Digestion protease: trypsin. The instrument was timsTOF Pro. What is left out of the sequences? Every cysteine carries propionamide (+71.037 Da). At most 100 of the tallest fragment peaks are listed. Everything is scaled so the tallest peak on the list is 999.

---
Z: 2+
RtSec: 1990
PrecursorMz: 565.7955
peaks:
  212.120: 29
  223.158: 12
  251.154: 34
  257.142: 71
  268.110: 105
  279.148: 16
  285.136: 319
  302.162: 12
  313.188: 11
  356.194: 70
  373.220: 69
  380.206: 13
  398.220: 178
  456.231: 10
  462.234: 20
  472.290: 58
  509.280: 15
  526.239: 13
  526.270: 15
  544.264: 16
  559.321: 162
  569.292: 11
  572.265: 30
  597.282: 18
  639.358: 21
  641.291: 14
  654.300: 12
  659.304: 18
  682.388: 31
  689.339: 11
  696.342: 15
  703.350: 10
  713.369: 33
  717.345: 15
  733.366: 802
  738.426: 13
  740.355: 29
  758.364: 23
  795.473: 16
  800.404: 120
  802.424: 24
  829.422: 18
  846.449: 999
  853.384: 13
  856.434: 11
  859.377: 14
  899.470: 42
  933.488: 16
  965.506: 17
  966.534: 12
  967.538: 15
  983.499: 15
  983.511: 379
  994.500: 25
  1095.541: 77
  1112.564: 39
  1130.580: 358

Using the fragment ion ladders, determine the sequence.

In neutral form, the 2+ precursor at m/z 565.7955 has a mass of 1129.576 Da.

y series | from C-terminus | start H2O + H+ (19.018):
y? 373.220: +354.202 = a gap of unknown composition
y? 472.290: +99.070 = V
y? 559.321: +87.031 = S
y? 733.366: +174.045 = C(+71.04)
y? 846.449: +113.083 = L/I
y? 983.511: +137.062 = H
Remainder from the last y ion to MH+: 147.07 = F

b ions read from the N-terminal end; the starting point is a proton (1.007):
b2 285.136: +284.129 = a gap that fits F + H (order open)
b3 398.220: +113.084 = L/I
b4 572.265: +174.045 = C(+71.04)
b5 659.304: +87.039 = S
b6 758.364: +99.060 = V
Gap between the last b ion and the whole peptide (MH+, less water): 354.21 = a gap of unknown composition

Sequence with mass gaps: FHLCSV{354.202}. L is written for L/I.

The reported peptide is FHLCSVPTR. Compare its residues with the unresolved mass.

PTR weighs 354.202, for the gap of 354.202.
Whole peptide: calculated 1129.570 Da, measured 1129.576.

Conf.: 99%
Annotated peaks:
373.22,y3
472.29,y4
559.32,y5
733.37,y6
846.45,y7
983.51,y8
285.14,b2
398.22,b3
572.27,b4
659.30,b5
758.36,b6
356.19,y3-NH3
829.42,y7-NH3
965.51,y8-H2O
380.21,b3-H2O
641.29,b5-H2O
740.36,b6-H2O
257.14,a2
1130.58,precursor